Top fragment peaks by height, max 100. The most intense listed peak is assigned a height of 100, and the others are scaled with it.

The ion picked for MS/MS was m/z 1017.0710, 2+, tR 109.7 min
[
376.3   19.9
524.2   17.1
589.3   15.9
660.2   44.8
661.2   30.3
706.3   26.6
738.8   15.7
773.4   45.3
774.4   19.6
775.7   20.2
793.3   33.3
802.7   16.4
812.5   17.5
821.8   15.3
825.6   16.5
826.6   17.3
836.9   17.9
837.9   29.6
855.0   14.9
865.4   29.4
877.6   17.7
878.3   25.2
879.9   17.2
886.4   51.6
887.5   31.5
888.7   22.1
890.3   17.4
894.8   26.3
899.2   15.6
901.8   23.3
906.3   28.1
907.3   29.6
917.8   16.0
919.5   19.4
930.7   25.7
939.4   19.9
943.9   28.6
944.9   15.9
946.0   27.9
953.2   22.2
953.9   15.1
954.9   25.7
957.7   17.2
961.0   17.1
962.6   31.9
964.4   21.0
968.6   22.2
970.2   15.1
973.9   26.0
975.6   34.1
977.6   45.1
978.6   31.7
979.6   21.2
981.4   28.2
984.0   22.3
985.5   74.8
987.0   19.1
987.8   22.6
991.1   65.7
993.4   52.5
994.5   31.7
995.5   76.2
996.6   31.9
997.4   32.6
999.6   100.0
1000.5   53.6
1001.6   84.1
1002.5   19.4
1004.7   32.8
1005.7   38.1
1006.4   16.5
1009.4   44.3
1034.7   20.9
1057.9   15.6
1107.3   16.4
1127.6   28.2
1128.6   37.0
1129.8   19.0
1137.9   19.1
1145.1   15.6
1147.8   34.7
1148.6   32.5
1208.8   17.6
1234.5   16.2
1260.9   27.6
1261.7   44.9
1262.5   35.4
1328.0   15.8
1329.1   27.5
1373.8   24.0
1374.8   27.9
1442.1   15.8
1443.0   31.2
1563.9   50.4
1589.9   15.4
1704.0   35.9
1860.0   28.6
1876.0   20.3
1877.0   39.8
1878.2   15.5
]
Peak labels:
589.3,y(5)
660.2,y(6)
773.4,y(7)
886.4,y(8)
1127.6,y(10)
1328.0,y(12)
706.3,b(4)
793.3,b(5)
906.3,b(6)
977.6,b(7)
1147.8,b(8)
1373.8,b(10)
774.4,y(7) isotope
887.5,y(8) isotope
978.6,b(7) isotope
Candidates, best first:
  [TMT6plex]-TNFNSIAK[Acetyl]ILAQQTGR: probable, 90%
Mods: a TMT 6/10/11-plex tag on the N-terminus and acetylation on K8
Formula: C86[13C]4H150N25[15N]O27
Mass error: +0.3 ppm
Cleavages seen: 8 of 15
From protein: sn-1-specific diacylglycerol lipase ABHD11 (ABHD11, Q8NFV4)
Location: 71-86
Taxon: Homo sapiens
Residues the ladder does not order: T1-N4, Q12-R16

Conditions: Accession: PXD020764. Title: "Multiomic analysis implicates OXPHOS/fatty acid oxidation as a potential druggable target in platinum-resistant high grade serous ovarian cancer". Taxon: Homo sapiens. Cell lysates digested, acetyl-lysine peptides enriched with an antibody, TMT-10plex labelled with a pooled bridge channel, analysed by LC-MS/MS on an Orbitrap Fusion. Sample conditions: material: cells; health: high grade serous ovarian cancer; extract: acetyl-lysine peptide enrichment (acetylome); multiplexed conditions: cell line pairs (platinum-sensitive and resistant), carboplatin 8 h, 24 h or vehicle, plus bridge channel. Digestion was done with trypsin. Run on Orbitrap Fusion, fragmented with CID. Fragment m/z values are accurate only to about 0.5.